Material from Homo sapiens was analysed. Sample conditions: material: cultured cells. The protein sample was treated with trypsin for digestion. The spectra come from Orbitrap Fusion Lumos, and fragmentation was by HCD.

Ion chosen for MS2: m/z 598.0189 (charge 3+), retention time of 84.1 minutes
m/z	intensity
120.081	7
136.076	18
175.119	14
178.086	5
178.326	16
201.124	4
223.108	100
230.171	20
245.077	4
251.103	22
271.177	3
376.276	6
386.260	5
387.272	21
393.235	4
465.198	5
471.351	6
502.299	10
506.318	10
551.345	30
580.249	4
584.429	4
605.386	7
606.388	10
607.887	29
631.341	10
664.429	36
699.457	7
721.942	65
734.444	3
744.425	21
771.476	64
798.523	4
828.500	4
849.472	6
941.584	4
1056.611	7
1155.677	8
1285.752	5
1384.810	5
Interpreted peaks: immonium Y at 136.076; y1 at 175.119; a2 at 223.108; intact tag at 230.171; internal ED at 245.077; b2 at 251.103; y2-NH3 at 271.177; y3 at 387.272; b4 at 465.198; internal LK[TMT6plex] at 471.351; y4 at 502.299; y7^2 at 551.345; internal LLK[TMT6plex] at 584.429; y8^2 at 607.887; y5 at 631.341; y9^2 at 664.429; internal DLLK[TMT6plex] at 699.457; y10^2 at 721.942; y6 at 744.425; y11^2 at 771.476
Peptide candidates: {"SYVDLLK[TMT6plex]LEDVLR": "99%"}
Mods: a TMT 6/10/11-plex tag on K7
Intensity explained: 80%
Cleavages seen: 10 of 12
Organism: Homo sapiens
Order not shown by the fragments: S1-Y2, V11-L12